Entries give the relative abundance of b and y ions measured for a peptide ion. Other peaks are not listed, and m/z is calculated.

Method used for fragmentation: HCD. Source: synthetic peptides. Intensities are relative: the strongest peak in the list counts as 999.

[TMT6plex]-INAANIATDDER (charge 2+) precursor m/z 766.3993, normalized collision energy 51
175.12	959 <y1>
304.16	999 <y2>
343.25	350 <b1>
419.19	120 <y3>
457.30	500 <b2>
528.33	440 <b3>
534.22	20 <y4>
599.37	330 <b4>
635.26	10 <y5>
706.30	20 <y6>
713.41	320 <b5>
819.38	20 <y7>
826.50	20 <b6>

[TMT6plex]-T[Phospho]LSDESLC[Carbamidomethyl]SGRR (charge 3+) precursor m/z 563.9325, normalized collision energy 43
175.12	999 <y1>
194.62	20 <y3(2+)>
238.14	90 <y4(2+)>
318.16	130 <y5(2+)>
331.22	150 <y2>
374.70	70 <y6(2+)>
388.24	50 <y3>
411.18	140 <b1>
418.21	400 <y7(2+)>
475.27	90 <y4>
482.74	559 <y8(2+)>
540.25	90 <y9(2+)>
583.76	120 <y10(2+)>
635.30	120 <y5>
640.31	90 <y11(2+)>
726.33	160 <b4>
748.39	60 <y6>
835.42	50 <y7>
855.37	50 <b5>
1279.61	30 <y11>

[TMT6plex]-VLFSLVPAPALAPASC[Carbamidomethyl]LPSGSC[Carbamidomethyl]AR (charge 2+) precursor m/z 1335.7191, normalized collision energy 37
175.12	30 <y1>
246.16	20 <y2>
329.24	450 <b1>
406.19	10 <y3>
442.32	500 <b2>
493.22	20 <y4>
550.24	30 <y5>
589.39	390 <b3>
637.27	20 <y6>
676.42	999 <b4>
734.33	120 <y7>
789.51	979 <b5>
847.41	40 <y8>
888.58	669 <b6>
1007.44	20 <y9>
1056.67	60 <b8>
1094.47	20 <y10>
1165.51	10 <y11>
1262.56	210 <y12>
1333.60	70 <y13>
1446.68	30 <y14>
1614.77	90 <y16>
1782.86	290 <y18>
1881.93	20 <y19>

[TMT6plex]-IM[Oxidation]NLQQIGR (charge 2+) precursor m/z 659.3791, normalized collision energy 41
175.12	999 <y1>
232.14	304 <y2>
343.25	869 <b1>
345.22	261 <y3>
473.28	217 <y4>
490.29	130 <b2>
601.34	217 <y5>
604.33	478 <b3>
714.43	261 <y6>
717.42	217 <b4>
828.47	565 <y7>
845.48	217 <b5>
973.53	87 <b6>

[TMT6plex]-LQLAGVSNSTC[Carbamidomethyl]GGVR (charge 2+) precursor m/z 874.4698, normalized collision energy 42
175.12	649 <y1>
274.19	60 <y2>
331.21	100 <y3>
343.25	939 <b1>
388.23	160 <y4>
471.31	999 <b2>
548.26	90 <y5>
584.40	340 <b3>
649.31	70 <y6>
655.43	250 <b4>
712.46	450 <b5>
736.34	110 <y7>
811.52	220 <b6>
898.56	80 <b7>
937.42	70 <y9>
1012.60	60 <b8>
1093.51	130 <y11>
1164.54	190 <y12>
1277.63	70 <y13>

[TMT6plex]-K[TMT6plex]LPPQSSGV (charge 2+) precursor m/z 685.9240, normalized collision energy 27
175.11	50 <y2>
262.14	40 <y3>
349.17	60 <y4>
511.84	500 <b5(2+)>
555.36	460 <b6(2+)>
574.28	90 <y6>
587.43	350 <b1>
598.87	799 <b7(2+)>
627.38	579 <b8(2+)>
671.34	999 <y7>
700.51	839 <b2>
784.42	140 <y8>
797.56	60 <b3>
1022.68	100 <b5>

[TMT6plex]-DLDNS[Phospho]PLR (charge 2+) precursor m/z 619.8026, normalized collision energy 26
175.12	250 <y1>
288.20	20 <y2>
345.20	90 <b1>
385.26	999 <y3>
458.28	30 <b2>
573.31	589 <b3>
666.30	250 <y5>
687.35	50 <b4>
854.35	50 <b5>
894.41	40 <y7>
1064.49	60 <b7>

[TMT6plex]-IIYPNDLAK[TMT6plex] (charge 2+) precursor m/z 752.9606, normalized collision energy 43
343.25	999 <b1>
376.28	320 <y1>
447.31	240 <y2>
456.34	549 <b2>
560.40	210 <y3>
619.40	160 <b3>
675.42	60 <y4>
789.47	40 <y5>
886.52	200 <y6>
945.52	50 <b6>
1049.58	50 <y7>
1162.67	20 <y8>

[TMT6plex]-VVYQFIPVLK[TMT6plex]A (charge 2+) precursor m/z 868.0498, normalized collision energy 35
329.24	649 <b1>
428.31	519 <b2>
447.31	220 <y2>
560.40	240 <y3>
591.37	240 <b3>
659.47	20 <y4>
719.43	410 <b4>
756.52	999 <y5>
823.53	80 <b10(2+)>
866.50	519 <b5>
869.60	130 <y6>
979.58	380 <b6>
1016.67	130 <y7>
1144.73	70 <y8>
1175.70	40 <b8>
1288.79	10 <b9>
1307.79	70 <y9>
1406.86	50 <y10>

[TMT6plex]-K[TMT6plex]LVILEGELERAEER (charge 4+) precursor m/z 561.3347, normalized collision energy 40
175.12	689 <y1>
294.22	360 <b1(2+)>
304.16	789 <y2>
330.67	250 <y5(2+)>
350.76	569 <b2(2+)>
395.20	30 <y6(2+)>
400.29	999 <b3(2+)>
433.20	70 <y3>
451.74	360 <y7(2+)>
456.84	799 <b4(2+)>
504.24	280 <y4>
513.38	480 <b5(2+)>
516.26	10 <y8(2+)>
544.77	380 <y9(2+)>
577.90	360 <b6(2+)>
580.37	80 <b11(3+)>
587.43	70 <b1>
604.04	30 <b12(3+)>
606.41	430 <b7(2+)>
609.29	100 <y10(2+)>
647.06	190 <b13(3+)>
660.34	30 <y5>
665.83	220 <y11(2+)>
670.93	440 <b8(2+)>
690.07	110 <b14(3+)>
700.51	40 <b2>
722.38	270 <y12(2+)>
727.47	50 <b9(2+)>
771.91	120 <y13(2+)>
791.99	50 <b10(2+)>
799.58	60 <b3>
828.45	110 <y14(2+)>
902.47	10 <y7>
912.66	40 <b4>
1025.75	10 <b5>
1088.53	20 <y9>
1217.58	10 <y10>
1330.66	10 <y11>

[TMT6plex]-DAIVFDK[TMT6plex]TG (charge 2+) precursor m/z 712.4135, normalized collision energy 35
345.20	509 <b1>
416.23	609 <b2>
529.32	729 <b3>
534.34	999 <y3>
624.37	210 <b7(2+)>
628.39	480 <b4>
649.37	220 <y4>
674.90	60 <b8(2+)>
775.46	120 <b5>
796.44	260 <y5>
890.48	480 <b6>
895.51	320 <y6>
1008.59	100 <y7>
1079.63	150 <y8>

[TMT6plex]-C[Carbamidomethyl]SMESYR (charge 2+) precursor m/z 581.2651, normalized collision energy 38
175.12	999 <y1>
338.18	120 <y2>
390.20	150 <b1>
425.21	490 <y3>
477.23	200 <b2>
608.27	370 <b3>
685.30	80 <y5>
737.32	799 <b4>
772.33	230 <y6>
824.35	589 <b5>

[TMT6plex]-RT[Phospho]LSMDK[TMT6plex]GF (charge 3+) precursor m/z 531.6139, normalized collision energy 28
166.09	30 <y1>
193.64	40 <b1(2+)>
223.11	40 <y2>
284.15	999 <b2(2+)>
340.69	150 <b3(2+)>
384.20	320 <b4(2+)>
449.72	120 <b5(2+)>
507.24	529 <b6(2+)>
580.37	340 <y3>
695.39	340 <y4>
826.43	380 <y5>
913.47	220 <y6>
1026.55	320 <y7>